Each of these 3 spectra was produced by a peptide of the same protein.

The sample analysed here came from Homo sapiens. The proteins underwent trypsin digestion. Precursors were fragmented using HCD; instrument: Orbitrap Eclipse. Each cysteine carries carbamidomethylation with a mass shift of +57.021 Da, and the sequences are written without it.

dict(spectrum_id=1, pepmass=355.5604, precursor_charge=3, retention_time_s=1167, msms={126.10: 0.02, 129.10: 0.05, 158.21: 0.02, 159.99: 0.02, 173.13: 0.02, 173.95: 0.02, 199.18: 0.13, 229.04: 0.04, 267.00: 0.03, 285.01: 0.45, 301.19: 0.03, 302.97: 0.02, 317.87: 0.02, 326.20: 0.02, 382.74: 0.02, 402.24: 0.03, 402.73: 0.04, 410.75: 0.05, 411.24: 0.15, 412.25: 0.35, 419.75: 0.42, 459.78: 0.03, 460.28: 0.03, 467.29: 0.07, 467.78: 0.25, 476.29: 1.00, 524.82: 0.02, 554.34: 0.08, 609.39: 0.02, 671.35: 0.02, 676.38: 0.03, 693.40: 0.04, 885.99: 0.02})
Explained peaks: y1-H2O (129.10), a2 (199.18), y3 (301.19), y8(3+) (317.87), b6(2+) (382.74), y7-NH3(2+) (411.24), y7(2+) (419.75), b8(2+) (459.78), b8(2+) iso1 (460.28), y8-NH3(2+) (467.78), y8(2+) (476.29), y5 (554.34)
Likeliest peptide: LLQRPRPGK
Conf.: high, 99%
Other possibilities: none found

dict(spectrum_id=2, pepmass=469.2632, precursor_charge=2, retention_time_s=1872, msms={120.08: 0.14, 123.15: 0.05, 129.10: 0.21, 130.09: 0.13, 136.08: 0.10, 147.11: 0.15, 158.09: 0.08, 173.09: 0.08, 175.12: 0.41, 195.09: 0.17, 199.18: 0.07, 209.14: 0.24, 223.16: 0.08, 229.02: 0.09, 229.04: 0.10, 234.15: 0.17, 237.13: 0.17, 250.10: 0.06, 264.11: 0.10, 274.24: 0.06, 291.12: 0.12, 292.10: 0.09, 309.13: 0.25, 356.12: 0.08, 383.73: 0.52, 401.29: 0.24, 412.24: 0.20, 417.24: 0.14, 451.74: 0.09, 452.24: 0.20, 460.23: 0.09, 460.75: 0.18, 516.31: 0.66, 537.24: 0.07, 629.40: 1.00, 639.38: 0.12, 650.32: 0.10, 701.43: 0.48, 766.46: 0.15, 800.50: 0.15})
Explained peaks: y1-NH3 (158.09), y1 (175.12), internal-GH (195.09), b3-H2O (291.12), b3-NH3 (292.10), b3 (309.13), y6(2+) (383.73), y3 (401.29), y7(2+) (412.24), parent-NH3(2+) (460.75), y4 (516.31), b5 (537.24), y5 (629.40), b6 (650.32), y6 (766.46)
Likeliest peptide: NGHIDIIR
Conf.: high, 99%
Other possibilities: none found

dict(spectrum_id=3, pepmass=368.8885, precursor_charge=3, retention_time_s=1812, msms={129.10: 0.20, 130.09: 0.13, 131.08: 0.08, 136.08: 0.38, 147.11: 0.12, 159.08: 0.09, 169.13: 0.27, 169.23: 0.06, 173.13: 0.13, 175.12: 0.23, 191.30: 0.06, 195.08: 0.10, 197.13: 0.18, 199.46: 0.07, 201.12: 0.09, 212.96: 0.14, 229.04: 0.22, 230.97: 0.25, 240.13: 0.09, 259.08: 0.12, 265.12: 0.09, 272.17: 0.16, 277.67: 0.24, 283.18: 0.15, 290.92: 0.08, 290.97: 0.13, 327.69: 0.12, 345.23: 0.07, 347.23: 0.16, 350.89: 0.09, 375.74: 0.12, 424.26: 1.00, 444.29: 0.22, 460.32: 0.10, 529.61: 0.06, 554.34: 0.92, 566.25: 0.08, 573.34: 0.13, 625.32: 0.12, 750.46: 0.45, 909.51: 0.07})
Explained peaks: a2 (131.08), b2 (159.08), internal-VP-CO (169.13), y1 (175.12), internal-VP (197.13), b3-H2O (240.13), y2 (272.17), y5(2+) (277.67), y8(3+) (283.18), y7(2+) (375.74), y8(2+) (424.26), y5 (554.34), y7 (750.46)
Likeliest peptide: ASVPPVPGKPR
Conf.: high, 99%
Other possibilities: none found

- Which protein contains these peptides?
  Caskin-1 (CASKIN1, Q8WXD9).

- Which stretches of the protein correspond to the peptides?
  LLQRPRPGK (22-30), NGHIDIIR (199-206), ASVPPVPGKPR (754-764).

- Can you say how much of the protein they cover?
  2% coverage, from 28 of 1431 residues.